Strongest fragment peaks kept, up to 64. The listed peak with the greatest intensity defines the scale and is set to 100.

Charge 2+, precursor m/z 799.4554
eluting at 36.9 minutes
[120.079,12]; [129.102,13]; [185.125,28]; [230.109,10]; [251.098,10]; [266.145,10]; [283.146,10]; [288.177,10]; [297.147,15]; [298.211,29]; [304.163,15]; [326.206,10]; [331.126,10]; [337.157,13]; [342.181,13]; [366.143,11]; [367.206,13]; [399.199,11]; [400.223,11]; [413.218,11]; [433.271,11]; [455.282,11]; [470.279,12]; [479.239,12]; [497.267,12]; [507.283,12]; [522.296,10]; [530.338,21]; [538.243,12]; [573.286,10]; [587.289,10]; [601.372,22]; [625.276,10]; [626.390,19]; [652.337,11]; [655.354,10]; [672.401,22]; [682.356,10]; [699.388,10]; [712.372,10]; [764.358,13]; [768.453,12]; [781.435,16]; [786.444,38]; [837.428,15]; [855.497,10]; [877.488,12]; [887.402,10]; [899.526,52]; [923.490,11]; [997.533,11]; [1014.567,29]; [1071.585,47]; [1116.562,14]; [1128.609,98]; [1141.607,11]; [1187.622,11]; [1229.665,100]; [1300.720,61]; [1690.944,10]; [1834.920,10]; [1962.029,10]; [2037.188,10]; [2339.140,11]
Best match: ALIATGGDINAAIERL
Certainty: 0.99
Modifications: none
Monoisotopic mass: 1596.8835 Da
Mass error: +8.0 ppm
Explained intensity: 54%
Backbone bonds with an ion: 11 of 15
Measured neutral mass: 1596.896 Da
Identified fragments: y4 530.338 | y5 601.372 | y6 672.401 | y7 786.444 | y8 899.526 | y9 1014.567 | y10 1071.585 | y11 1128.609 | y12 1229.665 | y13 1300.720 | b2 185.125 | b3 298.211 | b5 470.279 | b8 699.388 | b11 997.533 | y3-NH3 400.223 | y6-NH3 655.354 | y7-H2O 768.453 | internal TGGD 331.126

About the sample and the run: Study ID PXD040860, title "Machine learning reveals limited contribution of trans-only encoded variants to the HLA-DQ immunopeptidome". The sample analysed here came from Homo sapiens. Sample conditions: run type: fraction series; strain: IHW09043; material: HLA-homozygous B lymphoblastoid cells; medium: RPMI with 15% fetal bovine serum and sodium pyruvate; extract: HLA-DQ-bound peptides (SPVL3 antibody affinity eluate); fraction: RP-HPLC fraction 24. Prep note: protease digestion skipped. Instrument | TripleTOF 5600.